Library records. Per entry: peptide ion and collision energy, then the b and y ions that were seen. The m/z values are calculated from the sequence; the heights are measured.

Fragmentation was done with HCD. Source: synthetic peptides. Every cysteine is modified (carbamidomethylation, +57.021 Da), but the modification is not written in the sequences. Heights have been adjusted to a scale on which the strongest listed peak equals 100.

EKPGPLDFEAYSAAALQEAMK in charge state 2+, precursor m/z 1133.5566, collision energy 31
147.113=11 <y1>
278.153=11 <y2>
349.190=17 <y3>
412.219=4 <b4>
478.233=16 <y4>
606.292=14 <y5>
622.356=3 <b6>
627.313=5 <y12++>
719.376=14 <y6>
737.383=7 <b7>
738.854=4 <b14++>
765.369=3 <y14++>
774.372=5 <b15++>
790.413=13 <y7>
830.914=7 <b16++>
861.450=10 <y8>
884.451=4 <b8>
927.951=7 <y17++>
932.487=8 <y9>
1004.988=100 <y19++>
1013.494=4 <b9>
1019.519=19 <y10>
1069.035=7 <y20++>
1182.582=20 <y11>
1253.620=21 <y12>
1382.662=12 <y13>
1476.701=4 <b14>
1529.730=20 <y14>
1547.738=7 <b15>
1644.757=9 <y15>

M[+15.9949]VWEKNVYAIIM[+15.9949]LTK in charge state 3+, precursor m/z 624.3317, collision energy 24
147.113=8 <y1>
247.111=20 <b2>
248.160=6 <y2>
361.245=3 <y3>
367.728=12 <y6++>
402.689=11 <b6++>
403.246=6 <y7++>
433.190=8 <b3>
452.223=26 <b7++>
484.778=19 <y8++>
508.280=18 <y4>
533.755=21 <b8++>
562.233=7 <b4>
569.273=30 <b9++>
591.334=2 <y10++>
621.364=66 <y5>
625.816=9 <b10++>
655.381=6 <y11++>
690.328=9 <b5>
719.902=10 <y12++>
734.448=65 <y6>
804.371=29 <b6>
805.485=100 <y7>
812.942=76 <y13++>
862.476=8 <y14++>
903.439=64 <b7>
968.549=57 <y8>
1066.503=9 <b8>
1137.540=16 <b9>

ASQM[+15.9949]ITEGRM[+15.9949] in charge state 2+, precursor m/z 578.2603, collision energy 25
159.076=6 <b2>
166.053=51 <y1>
287.135=11 <b3>
379.176=44 <y3>
434.170=33 <b4>
435.196=7 <y7++>
499.226=48 <y8++>
508.218=28 <y4>
542.742=32 <y9++>
547.254=18 <b5>
609.266=100 <y5>
722.350=51 <y6>
869.386=46 <y7>
990.467=9 <b9>

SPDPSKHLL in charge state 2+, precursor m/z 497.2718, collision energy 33
132.102=5 <y1>
185.092=55 <b2>
245.186=18 <y2>
300.119=60 <b3>
347.716=35 <y6++>
375.182=14 <b7++>
382.245=34 <y3>
405.229=11 <y7++>
431.725=17 <b8++>
453.756=32 <y8++>
484.204=2 <b5>
510.340=7 <y4>
597.372=12 <y5>
612.299=9 <b6>
694.425=100 <y6>
749.358=8 <b7>
809.452=25 <y7>
862.442=2 <b8>
906.504=2 <y8>

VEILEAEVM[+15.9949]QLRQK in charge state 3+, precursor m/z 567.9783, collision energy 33
147.113=12 <y1>
216.140=1 <y3++>
229.118=100 <b2>
275.171=4 <y2>
342.202=14 <b3>
410.229=1 <y6++>
431.272=14 <y3>
459.763=7 <y7++>
524.284=8 <y8++>
544.357=9 <y4>
559.803=32 <y9++>
624.324=48 <y10++>
672.415=16 <y5>
680.866=61 <y11++>
714.382=2 <b12++>
737.408=59 <y12++>
801.930=17 <y13++>
819.451=20 <y6>
918.519=15 <y7>
1047.562=9 <y8>
1118.599=14 <y9>
1247.641=10 <y10>
1360.725=1 <y11>

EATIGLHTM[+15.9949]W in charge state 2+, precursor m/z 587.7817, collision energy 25
201.087=14 <b2>
205.097=44 <y1>
302.135=12 <b3>
352.133=3 <y2>
437.218=8 <y7++>
453.180=3 <y3>
487.742=6 <y8++>
590.239=11 <y4>
703.323=8 <y5>
760.345=100 <y6>
873.429=18 <y7>
974.476=21 <y8>
1045.514=3 <y9>

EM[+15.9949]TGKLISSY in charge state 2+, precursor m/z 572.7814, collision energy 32
182.081=100 <y1>
269.113=64 <y2>
277.085=11 <b2>
356.145=13 <y3>
378.133=2 <b3>
435.154=2 <b4>
563.249=3 <b5>
676.333=10 <b6>
710.408=3 <y6>
767.430=14 <y7>
789.417=8 <b7>
868.477=21 <y8>
876.450=4 <b8>
963.482=3 <b9>

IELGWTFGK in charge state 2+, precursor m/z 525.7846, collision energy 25
204.134=3 <y2>
243.134=68 <b2>
351.203=4 <y3>
356.218=5 <b3>
404.721=6 <y7++>
452.250=7 <y4>
638.330=6 <y5>
695.351=35 <y6>
808.435=100 <y7>
937.478=27 <y8>

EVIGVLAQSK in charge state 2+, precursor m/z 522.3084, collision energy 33
147.113=4 <y1>
229.118=49 <b2>
234.145=15 <y2>
323.200=2 <y6++>
342.202=2 <b3>
362.203=17 <y3>
399.224=6 <b4>
408.253=3 <y8++>
433.241=42 <y4>
498.292=1 <b5>
546.325=71 <y5>
645.393=19 <y6>
702.414=100 <y7>
815.499=46 <y8>

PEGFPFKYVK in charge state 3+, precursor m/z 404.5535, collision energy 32
147.113=72 <y1>
227.103=47 <b2>
246.181=34 <y2>
284.124=65 <b3>
391.234=85 <y6++>
409.245=61 <y3>
431.193=100 <b4>
464.768=4 <y7++>
483.740=4 <b8++>
493.279=4 <y8++>
528.245=24 <b5>
537.340=45 <y4>
557.800=6 <y9++>
675.314=12 <b6>
684.408=37 <y5>
781.461=75 <y6>
803.409=5 <b7>

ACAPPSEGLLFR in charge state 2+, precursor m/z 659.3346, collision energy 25
232.075=12 <b2>
303.112=13 <b3>
400.165=1 <b4>
459.756=2 <y8++>
508.282=100 <y9++>
543.801=12 <y10++>
605.377=2 <y5>
918.504=13 <y8>
1015.557=40 <y9>
1086.594=15 <y10>